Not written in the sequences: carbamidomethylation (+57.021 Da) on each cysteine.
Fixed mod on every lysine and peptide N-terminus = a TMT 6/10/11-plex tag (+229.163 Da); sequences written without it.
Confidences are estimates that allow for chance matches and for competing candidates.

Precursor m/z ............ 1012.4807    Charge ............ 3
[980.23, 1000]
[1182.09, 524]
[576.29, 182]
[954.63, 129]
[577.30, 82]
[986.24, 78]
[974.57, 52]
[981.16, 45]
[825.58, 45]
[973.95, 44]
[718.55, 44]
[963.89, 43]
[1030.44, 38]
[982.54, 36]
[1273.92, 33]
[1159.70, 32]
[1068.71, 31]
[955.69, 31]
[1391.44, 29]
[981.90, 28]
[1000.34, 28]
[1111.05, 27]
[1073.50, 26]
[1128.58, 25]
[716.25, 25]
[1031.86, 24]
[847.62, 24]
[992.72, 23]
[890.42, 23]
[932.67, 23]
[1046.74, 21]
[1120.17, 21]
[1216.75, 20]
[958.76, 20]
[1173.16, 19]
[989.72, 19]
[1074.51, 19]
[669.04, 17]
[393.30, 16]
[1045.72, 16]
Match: YNS(+79.97)PELDEEGYSIRPEEPGSTK (confidence 90%)
Modified residues: phosphorylation on S3; Monoisotopic mass: 3034.4214 Da; Backbone bonds with an ion: 6 of 21; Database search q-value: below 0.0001; Protein: SH3-containing GRB2-like protein 3-interacting protein 1 (Sgip1, Q8VD37); Position in protein: 76-97; Species: Mus musculus; Precursor neutral mass: 3034.420 Da
Peaks accounted for: 718.55 y5, 1073.50 y8, 825.58 y13(2+), 954.63 y15(2+), 1068.71 y17(2+), 393.30 b1, 1128.58 b7, 576.29 b3-H3PO4, 980.23 prec-H3PO4(3+), 577.30 b3-H3PO4 M+1, 1074.51 y8 M+1

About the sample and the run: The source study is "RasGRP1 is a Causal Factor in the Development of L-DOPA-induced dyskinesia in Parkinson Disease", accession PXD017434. Species sampled: Mus musculus. The peptides result from digestion with trypsin. Spectra were acquired by CID fragmentation; the instrument was Orbitrap Fusion. MS2 resolution: low (0.5 m/z tolerance).